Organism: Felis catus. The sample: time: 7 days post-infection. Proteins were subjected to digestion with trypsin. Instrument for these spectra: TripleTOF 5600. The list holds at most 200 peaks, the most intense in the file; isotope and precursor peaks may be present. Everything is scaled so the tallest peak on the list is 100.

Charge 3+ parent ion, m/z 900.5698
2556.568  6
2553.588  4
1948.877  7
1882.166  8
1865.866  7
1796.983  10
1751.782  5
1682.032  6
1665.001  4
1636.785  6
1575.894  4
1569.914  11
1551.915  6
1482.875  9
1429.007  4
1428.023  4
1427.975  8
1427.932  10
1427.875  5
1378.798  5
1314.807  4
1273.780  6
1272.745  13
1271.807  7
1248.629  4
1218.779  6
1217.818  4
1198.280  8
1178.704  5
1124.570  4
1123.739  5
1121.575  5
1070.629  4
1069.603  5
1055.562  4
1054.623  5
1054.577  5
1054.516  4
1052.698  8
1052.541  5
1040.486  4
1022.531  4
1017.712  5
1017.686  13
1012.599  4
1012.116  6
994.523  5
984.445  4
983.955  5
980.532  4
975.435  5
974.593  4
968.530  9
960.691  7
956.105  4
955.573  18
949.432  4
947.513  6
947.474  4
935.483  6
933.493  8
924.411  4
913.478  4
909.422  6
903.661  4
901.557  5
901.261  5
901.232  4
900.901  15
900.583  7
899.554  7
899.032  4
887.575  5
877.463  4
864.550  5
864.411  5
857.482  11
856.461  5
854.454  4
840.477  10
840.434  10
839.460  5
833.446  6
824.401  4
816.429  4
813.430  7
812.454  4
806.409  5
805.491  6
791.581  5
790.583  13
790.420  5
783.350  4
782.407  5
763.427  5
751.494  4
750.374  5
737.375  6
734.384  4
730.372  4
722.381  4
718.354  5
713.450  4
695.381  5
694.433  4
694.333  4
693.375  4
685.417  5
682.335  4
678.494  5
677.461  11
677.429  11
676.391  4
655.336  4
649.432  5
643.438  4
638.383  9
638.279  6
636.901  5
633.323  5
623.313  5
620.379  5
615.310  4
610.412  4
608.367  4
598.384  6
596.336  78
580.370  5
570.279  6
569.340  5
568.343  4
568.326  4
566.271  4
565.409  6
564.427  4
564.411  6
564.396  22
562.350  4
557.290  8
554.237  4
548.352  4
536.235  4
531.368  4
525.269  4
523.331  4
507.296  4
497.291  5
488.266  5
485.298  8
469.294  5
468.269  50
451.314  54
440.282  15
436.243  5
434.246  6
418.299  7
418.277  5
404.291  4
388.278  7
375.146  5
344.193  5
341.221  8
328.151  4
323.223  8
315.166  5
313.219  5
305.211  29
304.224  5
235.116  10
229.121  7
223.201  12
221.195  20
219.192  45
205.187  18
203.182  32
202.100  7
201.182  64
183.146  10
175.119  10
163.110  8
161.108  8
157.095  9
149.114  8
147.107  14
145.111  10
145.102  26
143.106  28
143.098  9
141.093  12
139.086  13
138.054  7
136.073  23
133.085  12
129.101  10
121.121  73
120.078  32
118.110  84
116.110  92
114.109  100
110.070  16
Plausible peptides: {"(+304.21)-YQPFK(+304.21)PLSIGGIIILK(+304.21)": "confident"}
Molecular formula: C109[13C]21H215N28[15N]3O29; Calculated mass: 2698.6918 Da; Precursor error: -1.5 ppm; Explained intensity: 40%; Backbone bonds with an ion: 14 of 15; Protein match: 26S proteasome non-ATPase regulatory subunit 1 (PSMD1, A0ABI7YI52); Residues: 913-928; Organism: Felis catus; Residues the ladder does not order: P6-L7
Peaks accounted for: reporter ion = 114.109, reporter ion = 116.110, reporter ion = 118.110, reporter ion = 121.121, Y immonium = 136.073, tag ion = 305.211, int SIGG = 315.166, a1 = 440.282, y1 = 451.314, b1 = 468.269, y2 = 564.396, a2 = 568.343, b2 = 596.336, int K(+304.21)PL = 643.438, b6-H2O 2+ = 676.391, b3 = 693.375, y4 = 790.583, y4 13C = 791.581, a4 = 812.454, b4 = 840.434, y5 = 903.661, b12 2+ = 955.573, y6 = 960.691, int PFK(+304.21)PLS = 974.593, b13 2+ = 1012.116, y7 = 1017.686, y14 2+ = 1052.698, y9 = 1217.818, b5 = 1272.745, y11 = 1427.932, b7 = 1482.875, b8-H2O = 1551.915, b8 = 1569.914, b9-H2O = 1665.001